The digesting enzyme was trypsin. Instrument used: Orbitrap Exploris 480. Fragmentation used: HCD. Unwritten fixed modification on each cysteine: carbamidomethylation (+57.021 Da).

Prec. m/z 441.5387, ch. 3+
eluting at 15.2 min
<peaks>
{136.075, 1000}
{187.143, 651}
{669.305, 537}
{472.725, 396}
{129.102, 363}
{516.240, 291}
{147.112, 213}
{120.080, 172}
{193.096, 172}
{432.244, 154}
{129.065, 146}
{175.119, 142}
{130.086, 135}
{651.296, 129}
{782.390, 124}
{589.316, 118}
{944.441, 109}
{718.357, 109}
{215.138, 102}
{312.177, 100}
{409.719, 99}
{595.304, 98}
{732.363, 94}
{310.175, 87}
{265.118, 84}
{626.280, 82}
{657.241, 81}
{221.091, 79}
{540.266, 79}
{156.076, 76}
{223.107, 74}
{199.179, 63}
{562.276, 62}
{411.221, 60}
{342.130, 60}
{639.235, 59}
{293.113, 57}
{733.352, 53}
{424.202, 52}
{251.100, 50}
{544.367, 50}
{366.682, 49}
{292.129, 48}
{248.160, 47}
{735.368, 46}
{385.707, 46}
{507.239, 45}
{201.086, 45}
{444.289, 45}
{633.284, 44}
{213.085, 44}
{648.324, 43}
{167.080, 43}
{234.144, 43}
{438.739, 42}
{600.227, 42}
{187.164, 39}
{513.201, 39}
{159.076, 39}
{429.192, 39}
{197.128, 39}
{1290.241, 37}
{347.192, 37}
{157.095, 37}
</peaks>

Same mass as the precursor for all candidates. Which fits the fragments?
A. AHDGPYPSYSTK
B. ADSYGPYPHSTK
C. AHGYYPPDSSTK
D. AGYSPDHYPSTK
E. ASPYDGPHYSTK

Choose D, AGYSPDHYPSTK.

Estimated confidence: secure
Peak assignments: {"129.065": "b2", "129.102": "y1-H2O", "130.086": "y1-NH3", "136.075": "Y immonium", "147.112": "y1", "248.160": "y2", "292.129": "b3", "366.682": "y6^2+", "424.202": "y7^2+", "432.244": "y4", "472.725": "y8^2+", "507.239": "y9-H2O^2+", "516.240": "y9^2+", "595.304": "y5", "626.280": "y11^2+", "732.363": "y6", "944.441": "y8"}